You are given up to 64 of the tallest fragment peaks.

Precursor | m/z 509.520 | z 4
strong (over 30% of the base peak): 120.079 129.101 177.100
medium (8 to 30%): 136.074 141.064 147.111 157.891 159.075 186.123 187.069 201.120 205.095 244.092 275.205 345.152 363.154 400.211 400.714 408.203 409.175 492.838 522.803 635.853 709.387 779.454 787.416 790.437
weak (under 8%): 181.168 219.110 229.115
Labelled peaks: 147.111 is y1 | 275.205 is y2 | 779.454 is y6 | 522.803 is y8^2 | 635.853 is y10^2 | 709.387 is y11^2 | 187.069 is b2 | 244.092 is b3 | 129.101 is y1-H2O | 159.075 is a2 | 177.100 is int GF-CO | 205.095 is int GF | 219.110 is int FA | 120.079 is F immonium | 136.074 is Y immonium
Putative IDs:
#1 ADGFAGVFPEHKYEIVKK | fairly high, 90%
Monoisotopic mass: 2034.0575 Da; Share of listed intensity explained: 68%; Order not fixed by the main ion series: A1-D2, F4-V7, P9-E10, H11-K12, Y13-V16

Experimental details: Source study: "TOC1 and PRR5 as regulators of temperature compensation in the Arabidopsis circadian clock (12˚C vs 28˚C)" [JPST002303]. The sample was sourced from Arabidopsis thaliana. The proteins had been digested by trypsin. Setup: Orbitrap Exploris 480, HCD.